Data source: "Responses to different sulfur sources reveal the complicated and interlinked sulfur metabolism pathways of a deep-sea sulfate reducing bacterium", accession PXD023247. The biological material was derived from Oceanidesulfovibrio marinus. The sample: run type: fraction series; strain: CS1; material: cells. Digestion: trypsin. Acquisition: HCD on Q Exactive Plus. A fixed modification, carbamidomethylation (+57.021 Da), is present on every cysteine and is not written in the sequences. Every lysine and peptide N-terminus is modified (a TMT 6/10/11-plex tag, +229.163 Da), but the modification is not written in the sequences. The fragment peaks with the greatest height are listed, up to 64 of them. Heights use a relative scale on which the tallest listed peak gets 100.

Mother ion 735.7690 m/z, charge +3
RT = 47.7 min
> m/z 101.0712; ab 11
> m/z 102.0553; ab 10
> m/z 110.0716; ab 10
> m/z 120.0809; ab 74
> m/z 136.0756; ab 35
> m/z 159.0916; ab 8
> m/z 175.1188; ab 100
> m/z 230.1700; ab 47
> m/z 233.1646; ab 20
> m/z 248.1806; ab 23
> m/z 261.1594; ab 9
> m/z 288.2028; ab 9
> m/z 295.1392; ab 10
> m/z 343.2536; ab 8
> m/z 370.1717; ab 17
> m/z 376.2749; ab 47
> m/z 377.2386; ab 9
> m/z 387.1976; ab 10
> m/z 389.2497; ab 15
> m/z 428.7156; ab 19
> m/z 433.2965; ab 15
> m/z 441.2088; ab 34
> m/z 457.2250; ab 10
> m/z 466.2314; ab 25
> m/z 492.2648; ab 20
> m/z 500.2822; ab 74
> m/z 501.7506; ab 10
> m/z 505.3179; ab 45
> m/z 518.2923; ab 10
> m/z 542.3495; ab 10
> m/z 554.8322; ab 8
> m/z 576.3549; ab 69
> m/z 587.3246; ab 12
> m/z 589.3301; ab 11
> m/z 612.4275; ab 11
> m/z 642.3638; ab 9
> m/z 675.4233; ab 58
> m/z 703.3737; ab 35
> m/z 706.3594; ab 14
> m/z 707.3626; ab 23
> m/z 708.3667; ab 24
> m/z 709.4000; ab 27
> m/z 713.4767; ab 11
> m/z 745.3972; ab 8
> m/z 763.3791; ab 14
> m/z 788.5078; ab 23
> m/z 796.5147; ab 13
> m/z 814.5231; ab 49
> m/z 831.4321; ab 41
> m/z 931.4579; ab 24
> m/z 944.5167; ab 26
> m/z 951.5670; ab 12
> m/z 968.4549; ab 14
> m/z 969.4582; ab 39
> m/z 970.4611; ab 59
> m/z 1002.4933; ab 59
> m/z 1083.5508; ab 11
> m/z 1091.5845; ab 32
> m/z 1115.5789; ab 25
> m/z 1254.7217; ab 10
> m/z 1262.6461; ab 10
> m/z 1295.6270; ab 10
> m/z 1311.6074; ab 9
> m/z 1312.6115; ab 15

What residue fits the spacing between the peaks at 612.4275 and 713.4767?
The separation is 101.0492, consistent with threonine (T) at residue mass 101.0477.

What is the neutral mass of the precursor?
The value is 2204.285 Da, the product of (m/z − 1.00728) and 3.

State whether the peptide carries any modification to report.
No, there is none to report.

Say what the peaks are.
y1 +K (376.27), y2 +E (505.32), y3 +A (576.35), y4 +V (675.42), y5 +I (788.51), y6 +Y (951.57), b1 +L (343.25), b4 +GIV (612.43), b5 +T (713.48), b6 +T (814.52), b11 (1254.72), b6-H2O (796.51), internal PGSAQ (441.21), imm Q (101.07), imm E (102.06), imm Y (136.08), whole tag (230.17)

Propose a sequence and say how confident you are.
* LGIVTTPGSAQYIVAEK, 0.99
Another precursor seems to contribute: LEDGTEGAIFLQNAETIR [z=3] - y1 (175.12), y2 (288.20), y3 (389.25), y4 (518.29), b3 (587.32), y5 (589.33), y6 (703.37), b5 (745.40), y7 (831.43), b7 (931.46), y8 (944.52), b8 (1002.49), y9 (1091.58), b9 (1115.58), b10 (1262.65)